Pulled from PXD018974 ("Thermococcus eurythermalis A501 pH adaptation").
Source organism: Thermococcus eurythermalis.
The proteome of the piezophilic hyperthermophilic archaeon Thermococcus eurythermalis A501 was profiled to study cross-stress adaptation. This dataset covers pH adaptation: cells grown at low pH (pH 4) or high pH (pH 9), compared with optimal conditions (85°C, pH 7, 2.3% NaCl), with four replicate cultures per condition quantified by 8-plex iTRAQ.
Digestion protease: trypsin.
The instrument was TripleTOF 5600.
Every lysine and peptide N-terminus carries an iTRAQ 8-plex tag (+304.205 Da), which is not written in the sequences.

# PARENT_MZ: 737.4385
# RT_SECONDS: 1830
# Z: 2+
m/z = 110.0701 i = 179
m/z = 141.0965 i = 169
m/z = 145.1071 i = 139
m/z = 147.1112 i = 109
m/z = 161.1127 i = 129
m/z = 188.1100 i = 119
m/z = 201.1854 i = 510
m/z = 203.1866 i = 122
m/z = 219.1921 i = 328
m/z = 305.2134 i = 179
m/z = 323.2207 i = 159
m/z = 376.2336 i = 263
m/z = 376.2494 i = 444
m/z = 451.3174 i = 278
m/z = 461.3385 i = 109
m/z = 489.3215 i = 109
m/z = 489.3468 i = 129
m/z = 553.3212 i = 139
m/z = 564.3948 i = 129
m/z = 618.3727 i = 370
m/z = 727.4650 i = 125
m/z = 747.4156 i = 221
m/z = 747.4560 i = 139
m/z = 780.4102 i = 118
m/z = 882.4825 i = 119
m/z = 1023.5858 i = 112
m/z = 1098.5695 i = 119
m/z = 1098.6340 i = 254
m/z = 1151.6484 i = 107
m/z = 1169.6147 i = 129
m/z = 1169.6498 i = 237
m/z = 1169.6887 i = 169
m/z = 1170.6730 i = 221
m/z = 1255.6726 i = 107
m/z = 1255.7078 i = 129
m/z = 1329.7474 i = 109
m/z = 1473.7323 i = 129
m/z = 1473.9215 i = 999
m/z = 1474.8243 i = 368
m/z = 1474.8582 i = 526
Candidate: ALEEYLK (weak, 50%) / AIEEYLK (weak, 50%)
Marked peaks under the best match: 376.25: b1, 618.37: b3, 451.32: y1, 1098.63: y6, 747.42: b4, 305.21: intact tag, 564.39: y2, 727.47: y3, 461.34: a2